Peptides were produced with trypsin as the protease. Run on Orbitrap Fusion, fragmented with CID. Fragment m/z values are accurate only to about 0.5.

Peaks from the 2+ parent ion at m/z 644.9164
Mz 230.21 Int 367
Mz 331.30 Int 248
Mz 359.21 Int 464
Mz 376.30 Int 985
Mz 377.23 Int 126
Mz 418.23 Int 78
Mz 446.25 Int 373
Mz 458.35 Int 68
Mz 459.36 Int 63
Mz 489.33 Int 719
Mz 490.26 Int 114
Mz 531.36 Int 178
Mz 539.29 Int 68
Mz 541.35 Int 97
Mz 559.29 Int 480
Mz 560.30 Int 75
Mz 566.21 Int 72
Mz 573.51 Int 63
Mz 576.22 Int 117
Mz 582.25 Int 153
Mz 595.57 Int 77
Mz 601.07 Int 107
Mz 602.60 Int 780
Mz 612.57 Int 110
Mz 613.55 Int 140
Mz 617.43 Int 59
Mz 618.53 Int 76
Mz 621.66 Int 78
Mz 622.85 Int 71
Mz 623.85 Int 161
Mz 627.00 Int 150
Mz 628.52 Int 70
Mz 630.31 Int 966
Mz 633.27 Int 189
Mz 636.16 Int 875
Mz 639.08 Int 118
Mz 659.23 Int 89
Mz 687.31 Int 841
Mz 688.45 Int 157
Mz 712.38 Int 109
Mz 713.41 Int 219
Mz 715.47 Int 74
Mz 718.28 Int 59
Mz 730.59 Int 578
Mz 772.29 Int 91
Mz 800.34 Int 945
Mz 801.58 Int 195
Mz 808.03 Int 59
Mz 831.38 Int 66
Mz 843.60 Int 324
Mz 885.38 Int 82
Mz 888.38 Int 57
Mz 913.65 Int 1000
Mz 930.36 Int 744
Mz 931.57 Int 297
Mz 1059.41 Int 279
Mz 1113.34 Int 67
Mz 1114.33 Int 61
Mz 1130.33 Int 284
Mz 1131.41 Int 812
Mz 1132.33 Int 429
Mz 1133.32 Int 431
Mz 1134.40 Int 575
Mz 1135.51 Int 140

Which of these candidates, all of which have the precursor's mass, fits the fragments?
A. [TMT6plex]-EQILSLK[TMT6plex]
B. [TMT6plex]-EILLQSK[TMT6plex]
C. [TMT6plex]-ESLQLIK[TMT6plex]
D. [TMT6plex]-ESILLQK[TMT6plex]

Candidate C. b and y ions matched in the spectrum: 8 for A, 4 for B, 12 for C and 9 for D.

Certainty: high
Peak assignments:
m/z 913.65: b6
m/z 376.30: y1
m/z 800.34: b5
m/z 636.16: parent-H2O++
m/z 687.31: b4
m/z 602.60: y3
m/z 930.36: y6
m/z 489.33: y2
m/z 730.59: y4
m/z 559.29: b3
m/z 359.21: b1
m/z 446.25: b2
m/z 843.60: y5
m/z 331.30: a1
m/z 713.41: y4-NH3
m/z 531.36: a3
m/z 688.45: b4 M+1
m/z 377.23: y1 M+1
m/z 490.26: y2 M+1
m/z 541.35: b3-H2O
m/z 418.23: a2
m/z 560.30: b3 M+1